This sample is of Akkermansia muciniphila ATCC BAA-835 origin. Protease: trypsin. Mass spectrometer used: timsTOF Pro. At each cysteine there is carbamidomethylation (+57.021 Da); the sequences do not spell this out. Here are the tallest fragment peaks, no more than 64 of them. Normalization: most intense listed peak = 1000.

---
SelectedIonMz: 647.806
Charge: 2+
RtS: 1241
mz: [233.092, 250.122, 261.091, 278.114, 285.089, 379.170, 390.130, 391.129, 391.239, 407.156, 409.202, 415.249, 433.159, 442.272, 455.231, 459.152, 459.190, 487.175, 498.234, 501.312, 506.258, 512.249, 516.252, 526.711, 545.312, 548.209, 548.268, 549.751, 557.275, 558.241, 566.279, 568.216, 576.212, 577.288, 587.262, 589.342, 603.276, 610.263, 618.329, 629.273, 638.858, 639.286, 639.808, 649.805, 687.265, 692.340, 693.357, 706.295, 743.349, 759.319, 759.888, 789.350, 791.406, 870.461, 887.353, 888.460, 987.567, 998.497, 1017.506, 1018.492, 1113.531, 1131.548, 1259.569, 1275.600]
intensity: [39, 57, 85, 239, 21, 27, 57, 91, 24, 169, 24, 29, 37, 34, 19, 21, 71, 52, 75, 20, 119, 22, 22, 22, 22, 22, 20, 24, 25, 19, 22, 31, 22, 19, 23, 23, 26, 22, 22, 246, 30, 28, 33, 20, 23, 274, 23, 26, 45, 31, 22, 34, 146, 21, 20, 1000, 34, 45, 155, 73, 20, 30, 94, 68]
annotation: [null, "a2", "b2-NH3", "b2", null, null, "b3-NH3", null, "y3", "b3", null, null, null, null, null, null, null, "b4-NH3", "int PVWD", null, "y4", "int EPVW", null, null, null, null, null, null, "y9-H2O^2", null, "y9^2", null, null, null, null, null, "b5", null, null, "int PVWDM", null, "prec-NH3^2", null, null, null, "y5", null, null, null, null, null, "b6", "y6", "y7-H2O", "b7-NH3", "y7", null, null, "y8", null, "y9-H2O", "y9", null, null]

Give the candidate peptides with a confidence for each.
YNEPVWDMIK (confidence 0.99)

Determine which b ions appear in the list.
b2, b3, b5 and b6.

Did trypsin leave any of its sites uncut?
No, none.